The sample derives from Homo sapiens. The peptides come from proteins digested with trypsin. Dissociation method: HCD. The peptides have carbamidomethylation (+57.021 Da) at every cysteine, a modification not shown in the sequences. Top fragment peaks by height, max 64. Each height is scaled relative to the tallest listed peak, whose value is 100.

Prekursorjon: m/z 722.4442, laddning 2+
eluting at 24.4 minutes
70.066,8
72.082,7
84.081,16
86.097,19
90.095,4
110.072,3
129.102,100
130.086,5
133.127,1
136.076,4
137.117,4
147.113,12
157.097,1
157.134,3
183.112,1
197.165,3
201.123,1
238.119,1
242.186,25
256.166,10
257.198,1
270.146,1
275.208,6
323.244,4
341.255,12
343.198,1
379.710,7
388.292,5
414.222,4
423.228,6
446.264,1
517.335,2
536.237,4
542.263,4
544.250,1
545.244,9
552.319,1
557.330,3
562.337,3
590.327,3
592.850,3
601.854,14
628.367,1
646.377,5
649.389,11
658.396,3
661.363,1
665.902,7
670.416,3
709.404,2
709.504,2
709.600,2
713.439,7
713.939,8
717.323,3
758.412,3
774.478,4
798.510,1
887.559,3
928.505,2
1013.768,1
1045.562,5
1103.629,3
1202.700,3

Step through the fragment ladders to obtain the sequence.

Precursor m/z 722.4442, charge 2+, neutral mass 1442.874 Da.

y ladder (C-terminus first), start = water + proton (19.018):
y1 147.113: +128.095 = K
y2 275.208: +128.095 = K
y3 388.292: +113.084 = L/I
y4 517.335: +129.043 = E
y5 646.377: +129.042 = E
y6 774.478: +128.101 = K
y7 887.559: +113.081 = L/I
y9 1103.629: +216.070 = tentatively D + T, or E + S, order unknown
y10 1202.700: +99.071 = V
Intact peptide (MH+) less the final y ion: 241.18 = tentatively K + L/I, order unknown

The b ions, taken from the N-terminus, build up from a proton (1.007):
b2 242.186: +241.179 = tentatively K + L/I, order unknown
b3 341.255: +99.069 = V
b5 557.330: +216.075 = tentatively D + T, or E + S, order unknown
b6 670.416: +113.086 = L/I
b7 798.510: +128.094 = K

From these steps alone: [241.179 Da]V[216.075 Da]LKEELKK. L stands for leucine or isoleucine, which have the same mass.

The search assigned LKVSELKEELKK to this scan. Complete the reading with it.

LK weighs 241.179, for the gap of 241.179.
SE weighs 216.075, for the gap of 216.075.
Whole peptide: calculated 1442.871 Da, measured 1442.874.

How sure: secure, 99%
Peak annotations: 72.08 [Imm-V] | 84.08 [Imm-K-NH3] | 86.10 [Imm-L/I] | 129.10 [y1-H2O] | 130.09 [y1-NH3] | 147.11 [y1] | 242.19 [b2] | 257.20 [y2-H2O] | 275.21 [y2] | 323.24 [b3-H2O] | 341.26 [b3] | 388.29 [y3] | 517.34 [y4] | 552.32 [y9++] | 557.33 [b5] | 592.85 [y10-H2O++] | 601.85 [y10++] | 628.37 [y5-H2O] | 646.38 [y5] | 649.39 [b11++] | 665.90 [y11++] | 670.42 [b6] | 713.44 [parent-H2O++] | 713.94 [parent-H2O++ 13C] | 774.48 [y6] | 798.51 [b7] | 887.56 [y7] | 1103.63 [y9] | 1202.70 [y10]